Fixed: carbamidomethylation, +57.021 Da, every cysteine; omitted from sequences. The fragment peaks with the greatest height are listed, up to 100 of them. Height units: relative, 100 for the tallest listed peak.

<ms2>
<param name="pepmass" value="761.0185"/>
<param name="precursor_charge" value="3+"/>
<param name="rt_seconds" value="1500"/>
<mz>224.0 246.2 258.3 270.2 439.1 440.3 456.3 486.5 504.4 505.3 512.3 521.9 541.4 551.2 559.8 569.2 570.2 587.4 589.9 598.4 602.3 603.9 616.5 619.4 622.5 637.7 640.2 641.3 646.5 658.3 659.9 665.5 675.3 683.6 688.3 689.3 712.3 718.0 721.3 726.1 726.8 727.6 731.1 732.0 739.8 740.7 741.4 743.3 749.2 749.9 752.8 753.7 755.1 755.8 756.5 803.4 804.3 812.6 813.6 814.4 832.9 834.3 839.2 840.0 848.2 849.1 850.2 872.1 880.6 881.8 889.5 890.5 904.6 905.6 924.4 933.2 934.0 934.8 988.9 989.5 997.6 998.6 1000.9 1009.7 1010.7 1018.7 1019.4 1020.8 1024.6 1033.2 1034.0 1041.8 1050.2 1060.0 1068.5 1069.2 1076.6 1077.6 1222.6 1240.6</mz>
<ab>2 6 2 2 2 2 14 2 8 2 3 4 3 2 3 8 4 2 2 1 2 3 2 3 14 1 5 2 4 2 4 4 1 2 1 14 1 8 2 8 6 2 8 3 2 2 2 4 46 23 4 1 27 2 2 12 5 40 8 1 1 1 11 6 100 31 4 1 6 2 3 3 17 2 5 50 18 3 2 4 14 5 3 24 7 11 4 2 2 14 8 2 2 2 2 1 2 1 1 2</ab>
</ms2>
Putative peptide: ESAEGLATACLHHTPSDEEVK
How sure: 0.99
PTMs: only the fixed ones | Molecular formula: C94H149N27O37S | Calculated mass: 2280.0328 Da | Mass error: +0.4 ppm | Intensity explained: 53% | Protein's organism: Eubacterium limosum | Neutral mass: 2280.034 Da | Residues the ladder does not order: E1-S2, G5-L6, T8-C10, L11-H13, P15-S16, V20-K21
Peak identities: y2 at 246.2, y4 at 504.4, y5 at 619.4, y7 at 803.4, y8 at 904.6, y11^2 at 646.5, y14^2 at 812.6, y15^2 at 848.2, y17^2 at 933.2, y17^3 at 622.5, y18^2 at 997.6, y19^2 at 1033.2, b17^2 at 889.5, b19^2 at 1018.7, y15-H2O^2 at 839.2, b3-H2O at 270.2, b5-H2O at 456.3, b14-H2O^2 at 731.1, b19-H2O^2 at 1009.7, precursor-H2O^3 at 755.1, y4+i at 505.3, y7+i at 804.3, y8+i at 905.6

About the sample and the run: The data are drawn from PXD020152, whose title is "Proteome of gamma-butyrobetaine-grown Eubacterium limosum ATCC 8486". The biological material was derived from Eubacterium limosum. Peptides were generated by digestion with trypsin. The mass spectrometer was Orbitrap Fusion. Fragment masses are of low resolution, good to about 0.5 m/z.